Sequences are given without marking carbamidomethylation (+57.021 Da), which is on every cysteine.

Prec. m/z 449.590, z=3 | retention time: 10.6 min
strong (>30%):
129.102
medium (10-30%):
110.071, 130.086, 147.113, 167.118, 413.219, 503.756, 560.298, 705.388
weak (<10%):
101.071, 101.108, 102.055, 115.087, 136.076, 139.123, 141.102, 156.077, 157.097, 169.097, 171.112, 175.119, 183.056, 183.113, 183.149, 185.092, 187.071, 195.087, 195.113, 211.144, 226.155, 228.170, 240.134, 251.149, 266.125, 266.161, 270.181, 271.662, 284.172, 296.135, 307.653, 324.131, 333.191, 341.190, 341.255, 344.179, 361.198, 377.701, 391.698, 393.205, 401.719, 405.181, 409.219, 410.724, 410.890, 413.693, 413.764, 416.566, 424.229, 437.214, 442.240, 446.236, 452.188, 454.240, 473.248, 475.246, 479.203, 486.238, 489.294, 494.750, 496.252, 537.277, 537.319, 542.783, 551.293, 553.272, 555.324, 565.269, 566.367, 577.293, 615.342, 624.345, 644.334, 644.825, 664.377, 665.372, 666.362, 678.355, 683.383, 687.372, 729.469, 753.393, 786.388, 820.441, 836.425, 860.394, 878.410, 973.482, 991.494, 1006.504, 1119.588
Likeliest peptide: VKIGEHQLTGHK
How sure: 99%
Modifications: none | Calculated monoisotopic mass: 1345.7466 Da | Intensity explained: 61% | Measured neutral mass: 1345.748 Da | Order not shown by the fragments: none
Fragment ions:
129.10 y_1-H2O
110.07 immonium H
560.30 y_10++
503.76 y_9++
147.11 y_1
130.09 y_1-NH3
551.29 y_10-H2O++
410.72 y_7++
624.35 y_11++
555.32 y_5
442.24 y_4
494.75 y_9-H2O++
1006.50 y_9
228.17 b_2
683.38 y_6
820.44 y_7
409.22 internal LTGH
666.36 y_6-NH3
665.37 y_6-H2O
401.72 y_7-H2O++
284.17 y_2
615.34 y_11-H2O++
437.21 internal IGEH
102.06 immonium E
324.13 internal GEH
101.07 immonium Q
266.16 y_2-H2O
341.19 y_3
101.11 immonium K
452.19 internal GEHQ
664.38 b_6
211.14 b_2-NH3
333.19 y_6-H2O++
341.26 b_3
424.23 y_4-H2O
296.14 internal TGH
416.57 y_11+++
1119.59 y_10
475.25 y_8++

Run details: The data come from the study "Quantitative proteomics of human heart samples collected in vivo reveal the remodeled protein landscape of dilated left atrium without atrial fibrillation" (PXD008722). Sample: Homo sapiens. The sample: material: right atrium biopsy; clinical group: mitral valve regurgitation; fraction: 2. Protease: trypsin. The measurements used Q Exactive as the mass spectrometer and HCD for fragmentation.